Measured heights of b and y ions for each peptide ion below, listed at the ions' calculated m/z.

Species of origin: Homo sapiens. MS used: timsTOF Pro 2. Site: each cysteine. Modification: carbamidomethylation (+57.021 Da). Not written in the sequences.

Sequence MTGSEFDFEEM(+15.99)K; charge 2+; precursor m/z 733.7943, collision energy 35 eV
233.095 43 b2
290.117 46 b3
294.148 73 y2
377.149 42 b4
423.191 83 y3
506.192 41 b5
552.233 85 y4
653.260 39 b6
699.302 65 y5
768.287 54 b7
814.329 100 y6
915.355 17 b8
961.397 65 y7
1044.398 54 b9
1090.440 28 y8
1173.440 9 b10
1177.472 31 y9
1234.493 20 y10
1335.541 32 y11

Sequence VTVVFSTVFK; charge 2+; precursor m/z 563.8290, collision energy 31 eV
201.123 31 b2
294.181 67 y2
300.192 68 b3
393.250 13 y3
399.260 17 b4
494.297 59 y4
581.329 91 y5
633.361 27 b6
728.398 100 y6
827.466 71 y7
926.535 67 y8
1027.582 29 y9

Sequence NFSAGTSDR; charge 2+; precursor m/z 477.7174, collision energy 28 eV
262.119 15 b2
349.151 23 b3
377.178 15 y3
478.226 24 y4
535.247 28 y5
606.284 25 y6
693.316 100 y7
840.385 7 y8

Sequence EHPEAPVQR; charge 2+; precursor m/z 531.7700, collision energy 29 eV
267.109 31 b2
303.178 10 y2
364.162 24 b3
493.204 19 b4
499.299 12 y4
570.336 20 y5
699.378 21 y6
760.362 10 b7
796.431 100 y7

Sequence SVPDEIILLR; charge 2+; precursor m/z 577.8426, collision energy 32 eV
284.160 36 b3
288.203 24 y2
401.287 37 y3
514.371 100 y4
627.455 47 y5
756.498 44 y6
871.525 32 y7
968.578 47 y8

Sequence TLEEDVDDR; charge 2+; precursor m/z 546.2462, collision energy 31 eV
290.146 47 y2
344.182 46 b3
405.173 71 y3
504.241 40 y4
619.268 91 y5
748.311 100 y6
877.353 98 y7
990.437 22 y8

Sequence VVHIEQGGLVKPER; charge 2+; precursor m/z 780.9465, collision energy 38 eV
336.203 100 b3
401.214 58 y3
449.287 56 b4
529.309 26 y4
578.330 22 b5
628.378 16 y5
706.388 39 b6
763.410 60 b7
855.505 49 y8
983.563 11 y9
1112.606 30 y10

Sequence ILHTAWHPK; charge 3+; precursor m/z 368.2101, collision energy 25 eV
227.175 79 b2
244.166 40 y2
364.234 41 b3
370.198 75 y6 2+
381.224 65 y3
430.232 62 b7 2+
438.727 100 y7 2+
465.282 59 b4
495.269 31 y8 2+
536.319 74 b5
567.304 58 y4
638.341 14 y5
722.398 54 b6
739.389 41 y6

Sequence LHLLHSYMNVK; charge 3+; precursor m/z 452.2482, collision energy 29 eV
246.181 79 y2
251.150 66 b2
351.208 68 b6 2+
364.234 25 b3
432.740 23 b7 2+
477.318 77 b4
741.360 53 y6
864.473 100 b7
991.503 91 y8

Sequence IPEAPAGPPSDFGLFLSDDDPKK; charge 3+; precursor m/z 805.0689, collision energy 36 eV
275.208 63 y2
340.187 46 b3
372.261 61 y3
411.224 59 b4
459.232 34 y8 2+
487.287 13 y4
508.277 13 b5
532.767 100 y9 2+
579.314 15 b6
589.309 86 y10 2+
602.314 32 y5
617.819 68 y11 2+
636.335 32 b7
691.354 54 y12 2+
717.341 57 y6
733.388 41 b8
748.867 43 y13 2+
804.373 62 y7
889.436 42 y16 2+
917.457 62 y8
917.473 43 b10
917.947 65 y17 2+
1001.991 51 y19 2+
1032.500 47 b11
1064.526 61 y9
1102.031 48 y21 2+
1236.589 28 b13
1349.674 41 b14

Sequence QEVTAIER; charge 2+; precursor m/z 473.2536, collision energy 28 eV
258.108 15 b2
304.162 44 y2
357.177 12 b3
417.246 40 y3
488.283 26 y4
589.330 100 y5
688.399 31 y6
771.388 10 b7
817.441 23 y7

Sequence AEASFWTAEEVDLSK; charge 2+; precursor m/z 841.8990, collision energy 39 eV
462.256 62 y4
561.324 50 y5
692.304 100 b6
890.447 79 y8
991.494 48 y9
1177.573 23 y10